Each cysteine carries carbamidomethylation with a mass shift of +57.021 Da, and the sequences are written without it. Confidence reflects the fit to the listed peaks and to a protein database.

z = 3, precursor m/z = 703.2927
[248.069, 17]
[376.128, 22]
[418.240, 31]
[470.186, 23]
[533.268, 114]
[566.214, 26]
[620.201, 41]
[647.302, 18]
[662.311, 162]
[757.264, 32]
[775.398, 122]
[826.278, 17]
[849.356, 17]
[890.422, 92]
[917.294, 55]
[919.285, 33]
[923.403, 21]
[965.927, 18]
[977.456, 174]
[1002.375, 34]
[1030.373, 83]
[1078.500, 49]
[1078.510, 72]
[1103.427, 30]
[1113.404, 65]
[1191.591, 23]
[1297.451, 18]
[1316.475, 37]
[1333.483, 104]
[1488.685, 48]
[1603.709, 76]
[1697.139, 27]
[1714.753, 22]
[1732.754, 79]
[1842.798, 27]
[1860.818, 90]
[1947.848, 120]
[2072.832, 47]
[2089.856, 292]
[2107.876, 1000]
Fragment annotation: {"248.069": "b2", "376.128": "b3", "418.240": "y3", "533.268": "y4", "566.214": "b9²⁺", "620.201": "b5", "662.311": "y5", "757.264": "b6", "775.398": "y6", "890.422": "y7", "917.294": "b7", "965.927": "y16-NH3²⁺", "977.456": "y8", "1002.375": "a8", "1030.373": "b8", "1078.500": "y9", "1113.404": "b9-H2O", "1191.591": "y10", "1316.475": "b11-NH3", "1333.483": "b11", "1488.685": "y12", "1603.709": "y13", "1714.753": "y14-H2O", "1732.754": "y14", "1842.798": "y15-H2O", "1860.818": "y15", "1947.848": "y16", "2107.876": "p"}
Shortlist:
- CSQEDHCLTSDLEDDRK | almost certain
Modified residues: only the fixed ones
Monoisotopic mass: 2106.8582 Da
Intensity explained: 82%
Bonds covered: 14 of 16
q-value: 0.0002
Protein: LIM and cysteine-rich domains protein 1 (LMCD1, Q9NZU5)
Residues: 52-68
Observed mass: 2106.856 Da

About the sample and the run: The analysed material came from Homo sapiens. Peptides were produced with trypsin as the protease. The peptides were measured on timsTOF Pro. Multiply charged fragments may be listed at their singly charged m/z, since the data were charge-deconvoluted.